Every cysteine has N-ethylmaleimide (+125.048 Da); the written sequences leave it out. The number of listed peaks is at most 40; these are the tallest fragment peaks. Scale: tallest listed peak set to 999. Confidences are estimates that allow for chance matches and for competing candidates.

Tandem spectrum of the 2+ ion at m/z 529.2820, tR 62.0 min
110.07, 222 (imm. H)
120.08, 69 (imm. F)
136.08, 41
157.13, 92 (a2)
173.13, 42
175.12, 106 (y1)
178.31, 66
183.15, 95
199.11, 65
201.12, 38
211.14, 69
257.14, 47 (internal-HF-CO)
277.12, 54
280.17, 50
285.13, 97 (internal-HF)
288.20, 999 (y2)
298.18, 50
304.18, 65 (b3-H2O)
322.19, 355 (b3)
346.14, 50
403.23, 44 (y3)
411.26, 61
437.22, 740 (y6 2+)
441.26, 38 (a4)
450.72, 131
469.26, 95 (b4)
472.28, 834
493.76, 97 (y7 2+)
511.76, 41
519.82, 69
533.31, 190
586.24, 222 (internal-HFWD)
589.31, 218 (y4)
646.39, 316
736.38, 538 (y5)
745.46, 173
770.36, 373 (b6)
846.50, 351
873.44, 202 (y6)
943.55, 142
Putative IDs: {"ALHFWDIR": 0.99}
Mods: none; Molecular formula: C51H72N14O11; Monoisotopic mass: 1056.5505 Da; Precursor error: -1.0 ppm; Explained intensity: 61%; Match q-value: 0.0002; Order taken from the database: none

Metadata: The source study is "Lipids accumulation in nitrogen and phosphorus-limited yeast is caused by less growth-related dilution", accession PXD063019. Species in the dataset: Yarrowia lipolytica and Rhodotorula toruloides. Sample conditions: strain: IFO0880; material: cells; method: label-free data-dependent acquisition, Orbitrap Fusion Lumos. The peptides result from digestion with trypsin. Fragmentation technique: HCD.